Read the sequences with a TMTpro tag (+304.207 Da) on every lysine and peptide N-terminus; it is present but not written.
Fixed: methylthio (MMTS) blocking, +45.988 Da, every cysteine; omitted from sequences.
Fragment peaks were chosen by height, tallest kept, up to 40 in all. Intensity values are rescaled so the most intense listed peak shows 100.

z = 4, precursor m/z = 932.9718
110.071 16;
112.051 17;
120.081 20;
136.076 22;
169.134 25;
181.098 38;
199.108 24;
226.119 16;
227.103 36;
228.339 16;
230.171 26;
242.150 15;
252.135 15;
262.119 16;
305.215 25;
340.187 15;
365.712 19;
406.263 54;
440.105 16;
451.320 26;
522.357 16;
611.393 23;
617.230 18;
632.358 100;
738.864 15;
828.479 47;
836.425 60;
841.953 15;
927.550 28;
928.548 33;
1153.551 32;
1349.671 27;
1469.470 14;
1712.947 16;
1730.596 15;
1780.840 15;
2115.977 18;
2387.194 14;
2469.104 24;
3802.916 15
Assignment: TPEPVVPTAPELQPSTSTDQPVTSEPTYQATR
Assignment confidence: 90%
PTMs: only the fixed ones; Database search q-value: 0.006; Protein match: Mediator of DNA damage checkpoint protein 1 (MDC1, Q14676); Residues: 1239-1270; Neutral mass: 3727.858 Da
Fragment assignments:
110.071 16 (?);
112.051 17 (?);
120.081 20 (?);
136.076 22 (imm. Y);
169.134 25 (?);
181.098 38 (?);
199.108 24 (?);
226.119 16 (?);
227.103 36 (?);
228.339 16 (?);
230.171 26 (?);
242.150 15 (?);
252.135 15 (?);
262.119 16 (?);
305.215 25 (whole tag);
340.187 15 (int. PEL);
365.712 19 (?);
406.263 54 (b(1));
440.105 16 (?);
451.320 26 (?);
522.357 16 (?);
611.393 23 (?);
617.230 18 (?);
632.358 100 (b(3));
738.864 15 (?);
828.479 47 (b(5));
836.425 60 (y(7));
841.953 15 (?);
927.550 28 (b(6));
928.548 33 (?);
1153.551 32 (y(10));
1349.671 27 (y(12));
1469.470 14 (?);
1712.947 16 (?);
1730.596 15 (?);
1780.840 15 (y(16));
2115.977 18 (?);
2387.194 14 (?);
2469.104 24 (?);
3802.916 15 (?)

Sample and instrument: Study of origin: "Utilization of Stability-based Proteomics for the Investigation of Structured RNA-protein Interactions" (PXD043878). This sample is of Homo sapiens origin. Experimental condition: strain: LNCaP; material: nuclear lysate. The protein sample was treated with trypsin for digestion. Data were collected with HCD fragmentation on Orbitrap Exploris 480.